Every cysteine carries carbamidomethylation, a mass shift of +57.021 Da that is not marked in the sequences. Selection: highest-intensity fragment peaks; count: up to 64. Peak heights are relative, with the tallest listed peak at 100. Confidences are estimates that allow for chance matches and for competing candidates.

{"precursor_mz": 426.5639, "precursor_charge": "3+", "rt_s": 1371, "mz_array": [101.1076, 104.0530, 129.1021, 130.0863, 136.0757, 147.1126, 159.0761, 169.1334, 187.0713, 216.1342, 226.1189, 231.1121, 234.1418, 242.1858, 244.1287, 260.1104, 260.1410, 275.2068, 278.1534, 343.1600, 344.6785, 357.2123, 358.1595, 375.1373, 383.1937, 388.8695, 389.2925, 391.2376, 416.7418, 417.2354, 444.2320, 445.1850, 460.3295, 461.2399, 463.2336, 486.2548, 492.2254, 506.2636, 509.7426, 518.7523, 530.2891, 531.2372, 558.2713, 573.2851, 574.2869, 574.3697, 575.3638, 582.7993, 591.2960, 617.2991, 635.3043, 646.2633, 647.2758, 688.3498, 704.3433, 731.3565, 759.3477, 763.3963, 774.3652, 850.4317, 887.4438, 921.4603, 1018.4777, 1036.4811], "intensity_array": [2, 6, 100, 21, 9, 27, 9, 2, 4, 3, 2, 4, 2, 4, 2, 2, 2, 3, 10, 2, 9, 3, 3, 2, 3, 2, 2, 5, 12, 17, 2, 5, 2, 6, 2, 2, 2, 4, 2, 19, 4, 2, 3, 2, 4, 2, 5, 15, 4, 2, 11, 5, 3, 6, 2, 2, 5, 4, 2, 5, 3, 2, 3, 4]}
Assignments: 147.1126 [y1 +K] | 278.1534 [y2 +M] | 391.2376 [y3 +I] | 506.2636 [y4 +D] | 635.3043 [y5 +E] | 763.3963 [y6 +K] | 850.4317 [y7 +S] | 921.4603 [y8 +A] | 461.2399 [y8++] | 518.7523 [y9++ +D] | 582.7993 [y10++ +K] | 388.8695 [y10+++] | 242.1858 [b2 +LK] | 357.2123 [b3 +D] | 887.4438 [b8] | 444.2320 [b8++] | 129.1021 [y1-H2O] | 130.0863 [y1-NH3] | 260.1410 [y2-H2O] | 617.2991 [y5-H2O] | 1018.4777 [y9-H2O] | 509.7426 [y9-H2O++] | 574.2869 [y10-NH3++] | 358.1595 [internal EDI] | 486.2548 [internal KEDI] | 101.1076 [immonium K] | 104.0530 [immonium M]
Top hit: LKDASKEDIMK (near certain)
Chemical formula: C54H96N14O19S | Monoisotopic mass: 1276.6697 Da | Precursor mass error: +0.1 ppm | Backbone bonds with an ion: 10 of 10 | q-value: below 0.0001 | Protein match: Glycerol dehydrogenase (gldA, A0ABM5LTC0) | Order not fixed by the main ion series: none

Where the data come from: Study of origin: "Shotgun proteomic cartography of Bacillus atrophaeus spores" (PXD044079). Sample source (organism): Bacillus atrophaeus ATCC 9372. Sample conditions: strain: ATCC 9372; material: spores; extract: SDS-PAGE single band, trypsin digest. Digested with trypsin. These spectra were measured on Q Exactive HF.